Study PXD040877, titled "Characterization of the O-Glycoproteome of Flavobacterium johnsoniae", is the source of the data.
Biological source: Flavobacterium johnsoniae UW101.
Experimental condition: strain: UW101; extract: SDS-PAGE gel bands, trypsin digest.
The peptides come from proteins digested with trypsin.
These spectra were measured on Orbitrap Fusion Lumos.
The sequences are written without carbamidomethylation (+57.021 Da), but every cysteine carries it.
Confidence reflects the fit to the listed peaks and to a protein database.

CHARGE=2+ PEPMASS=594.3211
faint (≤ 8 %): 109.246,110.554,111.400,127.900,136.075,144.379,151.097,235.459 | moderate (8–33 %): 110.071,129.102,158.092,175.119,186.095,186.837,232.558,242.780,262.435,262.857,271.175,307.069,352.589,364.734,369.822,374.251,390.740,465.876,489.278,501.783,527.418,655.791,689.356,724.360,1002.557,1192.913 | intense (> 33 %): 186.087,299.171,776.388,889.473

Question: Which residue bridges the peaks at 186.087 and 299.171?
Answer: A residue mass of 113.084, that of leucine or isoleucine (L/I), matches the observed gap of 113.084.

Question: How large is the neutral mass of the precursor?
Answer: Computed: 1186.628 Da. Method: (m/z − 1.00728) × 2.

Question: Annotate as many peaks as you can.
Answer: 175.119 = y1 +R, 374.251 = y3 +AK, 489.278 = y4 +N[Deamidated], 689.356 = y6 +AE, 776.388 = y7 +S, 889.473 = y8 +L, 1002.557 = y9 +L, 501.783 = y9++, 186.087 = b2 +NA, 299.171 = b3 +L, 158.092 = a2, 271.175 = a3

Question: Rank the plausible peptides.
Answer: NALLSAEN[Deamidated]AKR, 0.99

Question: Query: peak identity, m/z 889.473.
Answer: The peak at m/z 889.473 is the ion y8, which here means the last 8 residues (LSAENAKR), charge 1+.

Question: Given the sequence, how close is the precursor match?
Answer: Theory gives m/z 594.3226; the error is then -2.5 ppm.

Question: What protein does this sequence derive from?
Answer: ATP synthase subunit b (atpF, A5FL32), residues 48 to 58.

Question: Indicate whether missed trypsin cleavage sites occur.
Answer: Yes, 1: after K10.